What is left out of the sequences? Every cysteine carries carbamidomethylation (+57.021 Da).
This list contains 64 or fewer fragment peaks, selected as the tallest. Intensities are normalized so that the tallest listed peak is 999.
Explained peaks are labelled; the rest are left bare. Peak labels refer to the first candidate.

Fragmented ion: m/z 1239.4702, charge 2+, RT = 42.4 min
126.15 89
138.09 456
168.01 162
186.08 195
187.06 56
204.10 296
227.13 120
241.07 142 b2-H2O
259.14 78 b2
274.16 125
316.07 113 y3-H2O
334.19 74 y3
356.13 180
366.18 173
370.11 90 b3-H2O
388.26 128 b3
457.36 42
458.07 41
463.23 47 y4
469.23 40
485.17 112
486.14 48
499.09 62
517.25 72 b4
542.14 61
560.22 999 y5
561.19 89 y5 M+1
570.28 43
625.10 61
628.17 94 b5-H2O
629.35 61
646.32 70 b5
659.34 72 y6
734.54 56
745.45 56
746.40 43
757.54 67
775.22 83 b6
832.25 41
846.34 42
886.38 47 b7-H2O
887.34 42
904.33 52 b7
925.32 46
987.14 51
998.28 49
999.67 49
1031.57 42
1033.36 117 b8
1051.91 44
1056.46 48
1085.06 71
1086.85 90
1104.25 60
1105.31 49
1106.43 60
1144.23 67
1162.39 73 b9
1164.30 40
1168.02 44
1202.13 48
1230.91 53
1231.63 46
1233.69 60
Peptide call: EEEEEEEEEAEAGEEAVPEEEG (0.99)
Calculated mass: 2476.9249 Da
Precursor mass error: +0.4 ppm
Share of listed intensity explained: 39%
Bonds covered: 12 of 21
Protein match: Chromogranin-A (CHGA, P10645)
Observed mass: 2476.926 Da
Termini: one end was not made by the enzyme
Residues whose order the peaks leave open: A10-A16, E20-G22

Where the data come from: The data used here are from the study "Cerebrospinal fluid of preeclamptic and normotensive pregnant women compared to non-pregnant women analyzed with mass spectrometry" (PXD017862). The analysed material came from Homo sapiens. CSF (1 mL) taken before anesthetic administration, centrifuged within one hour, stored at -80 °C; label-free LC-MS/MS on an Orbitrap Fusion Lumos. Recorded for this sample: material: cerebrospinal fluid. Cleavage enzyme: trypsin. Note that the data were acquired on Orbitrap Fusion Lumos with HCD fragmentation. Fragment tolerance: 0.5 m/z.